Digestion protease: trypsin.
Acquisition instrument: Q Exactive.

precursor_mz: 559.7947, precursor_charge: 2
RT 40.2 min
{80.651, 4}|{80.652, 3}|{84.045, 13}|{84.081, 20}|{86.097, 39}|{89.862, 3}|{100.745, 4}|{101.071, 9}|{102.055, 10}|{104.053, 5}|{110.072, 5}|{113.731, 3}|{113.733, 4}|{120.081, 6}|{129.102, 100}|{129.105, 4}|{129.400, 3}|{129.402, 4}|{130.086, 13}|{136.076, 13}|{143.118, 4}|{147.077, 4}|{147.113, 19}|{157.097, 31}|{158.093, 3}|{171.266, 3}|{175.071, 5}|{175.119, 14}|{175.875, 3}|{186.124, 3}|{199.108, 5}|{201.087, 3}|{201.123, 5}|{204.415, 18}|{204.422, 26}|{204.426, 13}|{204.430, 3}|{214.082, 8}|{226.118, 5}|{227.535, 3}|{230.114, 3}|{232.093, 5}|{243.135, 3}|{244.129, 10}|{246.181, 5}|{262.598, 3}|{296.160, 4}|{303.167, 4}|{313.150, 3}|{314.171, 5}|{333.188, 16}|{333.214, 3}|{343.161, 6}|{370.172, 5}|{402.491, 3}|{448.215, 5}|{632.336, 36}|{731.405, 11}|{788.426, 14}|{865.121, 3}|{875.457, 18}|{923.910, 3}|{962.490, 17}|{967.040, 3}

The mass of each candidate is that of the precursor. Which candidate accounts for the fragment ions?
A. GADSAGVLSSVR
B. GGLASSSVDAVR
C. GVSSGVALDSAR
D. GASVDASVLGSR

C, sequence GVSSGVALDSAR. In terms of matched b and y ions, the counts are 1 for A, 1 for B, 10 for C and 1 for D.

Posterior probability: 99%
Peak assignments: 175.119 is y1; 333.188 is y3; 448.215 is y4; 632.336 is y6; 731.405 is y7; 788.426 is y8; 875.457 is y9; 962.490 is y10; 157.097 is b2; 244.129 is b3; 158.093 is y1-NH3; 226.118 is b3-H2O; 313.150 is b4-H2O; 370.172 is b5-H2O; 129.102 is a2; 147.077 is int. SS-CO; 175.071 is int. SS; 214.082 is int. SSG-H2O; 232.093 is int. SSG; 86.097 is L/I immonium